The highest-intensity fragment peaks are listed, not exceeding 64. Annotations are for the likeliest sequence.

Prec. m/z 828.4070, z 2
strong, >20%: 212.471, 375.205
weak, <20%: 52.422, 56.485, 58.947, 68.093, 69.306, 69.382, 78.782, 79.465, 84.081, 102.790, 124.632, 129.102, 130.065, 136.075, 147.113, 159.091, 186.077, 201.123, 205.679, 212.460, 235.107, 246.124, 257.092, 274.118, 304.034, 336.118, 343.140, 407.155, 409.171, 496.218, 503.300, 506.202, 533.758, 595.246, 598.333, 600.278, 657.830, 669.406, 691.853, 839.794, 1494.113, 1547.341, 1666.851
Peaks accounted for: {"y1 +K": 147.11, "y3 +PM": 375.21, "y4 +K": 503.30, "y12 2+": 691.85, "b2 +WS": 274.12, "b5 +SYA": 595.25, "y1-H2O": 129.10, "b3-H2O": 343.14, "b4-H2O": 506.20, "a2": 246.12, "internal SSYA": 409.17, "imm. K-NH3": 84.08, "imm. Y": 136.08, "imm. W": 159.09}
Proposed sequence: WSSYAQSLTEKPMK
P(correct): 90%
Could also be: -
Calculated mass: 1654.8025 Da | Precursor error: -1.8 ppm | Share of listed intensity explained: 40% | Bond coverage: 5 of 13 | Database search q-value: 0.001 | Source protein: 5-methyltetrahydropteroyltriglutamate--homocysteine S-methyltransferase (CNAG_01890, J9VXF1) | Residues: 544-557 | Neutral mass: 1654.799 Da | Residues the ladder does not order: W1-S2, S3-A5, Q6-E10, P12-M13

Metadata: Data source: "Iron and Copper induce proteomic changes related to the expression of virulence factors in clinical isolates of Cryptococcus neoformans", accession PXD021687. Sample from Cryptococcus neoformans VNI. Cells were broken by bead beating in lysis buffer and the cytoplasmic extract was cleaned on a concentrator gel. Proteins were reduced, alkylated and digested in-gel with trypsin. Label-free nanoLC-MS/MS was run on an EASY-nLC1000 with a Q Exactive HF. Recorded for this sample: strain: clinical isolate 2807 (VNI); material: cytoplasmic protein extract of yeast cells; medium: minimal medium. The digest was prepared with trypsin. Note that the instrument was Q Exactive HF.